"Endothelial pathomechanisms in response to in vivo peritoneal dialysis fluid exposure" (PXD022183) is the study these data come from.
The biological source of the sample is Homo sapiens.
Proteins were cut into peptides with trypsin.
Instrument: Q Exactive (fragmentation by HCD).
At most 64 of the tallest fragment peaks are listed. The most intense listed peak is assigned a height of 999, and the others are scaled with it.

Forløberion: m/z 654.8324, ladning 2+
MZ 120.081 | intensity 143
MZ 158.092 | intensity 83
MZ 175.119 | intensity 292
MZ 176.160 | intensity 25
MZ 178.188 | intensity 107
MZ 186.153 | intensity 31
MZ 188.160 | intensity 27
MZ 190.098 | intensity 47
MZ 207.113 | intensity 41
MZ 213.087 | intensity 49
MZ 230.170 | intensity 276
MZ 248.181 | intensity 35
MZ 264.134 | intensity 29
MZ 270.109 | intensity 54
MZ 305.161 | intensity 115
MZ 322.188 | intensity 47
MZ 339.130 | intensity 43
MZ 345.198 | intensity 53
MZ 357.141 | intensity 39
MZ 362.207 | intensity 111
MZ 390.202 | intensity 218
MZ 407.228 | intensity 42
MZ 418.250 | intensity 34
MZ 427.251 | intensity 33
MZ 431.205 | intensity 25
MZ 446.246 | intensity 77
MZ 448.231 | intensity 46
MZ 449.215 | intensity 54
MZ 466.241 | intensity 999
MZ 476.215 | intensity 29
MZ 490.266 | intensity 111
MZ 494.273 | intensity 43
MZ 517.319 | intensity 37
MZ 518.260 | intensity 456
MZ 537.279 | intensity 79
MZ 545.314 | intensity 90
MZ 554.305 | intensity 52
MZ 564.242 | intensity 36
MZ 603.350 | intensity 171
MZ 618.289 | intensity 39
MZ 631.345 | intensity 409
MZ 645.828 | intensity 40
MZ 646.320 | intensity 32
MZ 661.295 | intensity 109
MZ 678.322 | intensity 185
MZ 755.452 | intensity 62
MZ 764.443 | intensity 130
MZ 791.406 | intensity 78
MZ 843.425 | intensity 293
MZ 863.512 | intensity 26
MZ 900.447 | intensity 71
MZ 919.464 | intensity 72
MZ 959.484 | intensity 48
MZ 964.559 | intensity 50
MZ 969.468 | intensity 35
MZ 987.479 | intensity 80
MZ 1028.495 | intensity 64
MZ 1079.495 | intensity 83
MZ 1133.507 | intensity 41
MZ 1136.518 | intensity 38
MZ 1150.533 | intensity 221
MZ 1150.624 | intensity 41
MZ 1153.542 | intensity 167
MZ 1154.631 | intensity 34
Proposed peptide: (tmt)-C(cam)QLPDGSFR
Estimated probability: 99%
Modifications: a TMT 6/10/11-plex tag on the N-terminus and carbamidomethylation on C1
Elemental formula: C53[13C]4H90N15[15N]O17S
Theoretical neutral mass: 1307.6495 Da
Precursor mass error: +0.6 ppm
Taxon: Homo sapiens
Neutral mass: 1307.650 Da
Stretches of unproven order: P4-D5
Peaks accounted for: 175.119 (y1); 322.188 (y2); 466.241 (y4); 678.322 (y6); 791.406 (y7); 919.464 (y8); 390.202 (b1); 518.260 (b2); 631.345 (b3); 843.425 (b5); 900.447 (b6); 987.479 (b7); 158.092 (y1-17); 305.161 (y2-17); 448.231 (y4-18); 449.215 (y4-17); 564.242 (y5-17); 661.295 (y6-17); 969.468 (b7-18); 362.207 (a1); 490.266 (a2); 603.350 (a3); 959.484 (a7); 645.828 (prec-18^2); 646.320 (prec-17^2); 213.087 (internal PD); 270.109 (internal PDG); 357.141 (internal PDGS); 120.081 (imm. F); 230.170 (intact tag)